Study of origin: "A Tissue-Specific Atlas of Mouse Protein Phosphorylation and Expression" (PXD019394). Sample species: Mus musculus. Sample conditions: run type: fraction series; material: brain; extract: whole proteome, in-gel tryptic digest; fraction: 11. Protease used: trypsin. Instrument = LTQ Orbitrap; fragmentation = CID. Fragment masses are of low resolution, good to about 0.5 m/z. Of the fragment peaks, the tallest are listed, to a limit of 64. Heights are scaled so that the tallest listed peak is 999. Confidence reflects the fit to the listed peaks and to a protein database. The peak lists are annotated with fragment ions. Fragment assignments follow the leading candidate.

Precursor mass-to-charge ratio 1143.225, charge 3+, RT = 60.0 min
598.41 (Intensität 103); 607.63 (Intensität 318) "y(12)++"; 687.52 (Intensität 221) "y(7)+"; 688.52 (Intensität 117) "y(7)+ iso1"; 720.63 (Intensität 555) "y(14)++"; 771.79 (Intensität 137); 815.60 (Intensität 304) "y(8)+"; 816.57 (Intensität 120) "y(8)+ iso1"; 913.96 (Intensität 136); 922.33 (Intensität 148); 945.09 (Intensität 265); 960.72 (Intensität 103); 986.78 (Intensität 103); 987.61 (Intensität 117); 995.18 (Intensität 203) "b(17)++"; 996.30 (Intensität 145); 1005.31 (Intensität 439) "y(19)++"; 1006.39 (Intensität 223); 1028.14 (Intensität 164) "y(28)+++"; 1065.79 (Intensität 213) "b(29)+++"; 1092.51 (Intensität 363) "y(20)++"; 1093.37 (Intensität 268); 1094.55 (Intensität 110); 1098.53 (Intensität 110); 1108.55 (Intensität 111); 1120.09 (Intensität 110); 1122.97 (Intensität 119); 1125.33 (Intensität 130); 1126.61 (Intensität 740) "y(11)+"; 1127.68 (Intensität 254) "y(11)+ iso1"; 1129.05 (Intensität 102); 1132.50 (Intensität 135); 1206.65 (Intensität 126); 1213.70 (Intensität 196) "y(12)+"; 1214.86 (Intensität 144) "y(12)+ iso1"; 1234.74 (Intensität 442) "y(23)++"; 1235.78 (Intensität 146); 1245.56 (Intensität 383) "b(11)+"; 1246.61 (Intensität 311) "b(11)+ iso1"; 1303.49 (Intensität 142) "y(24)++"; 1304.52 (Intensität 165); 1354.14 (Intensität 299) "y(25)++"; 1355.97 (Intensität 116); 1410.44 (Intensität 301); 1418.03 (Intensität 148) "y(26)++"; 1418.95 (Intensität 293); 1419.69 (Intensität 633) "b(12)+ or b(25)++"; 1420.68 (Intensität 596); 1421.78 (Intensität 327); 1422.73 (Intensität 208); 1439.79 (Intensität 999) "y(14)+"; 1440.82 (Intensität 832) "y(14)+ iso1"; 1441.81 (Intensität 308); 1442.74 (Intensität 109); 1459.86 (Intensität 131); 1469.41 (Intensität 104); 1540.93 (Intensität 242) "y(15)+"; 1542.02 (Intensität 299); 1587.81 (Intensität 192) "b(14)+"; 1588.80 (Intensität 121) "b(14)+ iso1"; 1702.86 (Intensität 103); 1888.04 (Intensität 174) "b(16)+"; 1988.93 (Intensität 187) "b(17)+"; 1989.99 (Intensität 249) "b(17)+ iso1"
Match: AFQFVETHGEVC[Propionamide]PANWTPESPTIKPSPTASK, toss-up
Measured neutral mass: 3426.653 Da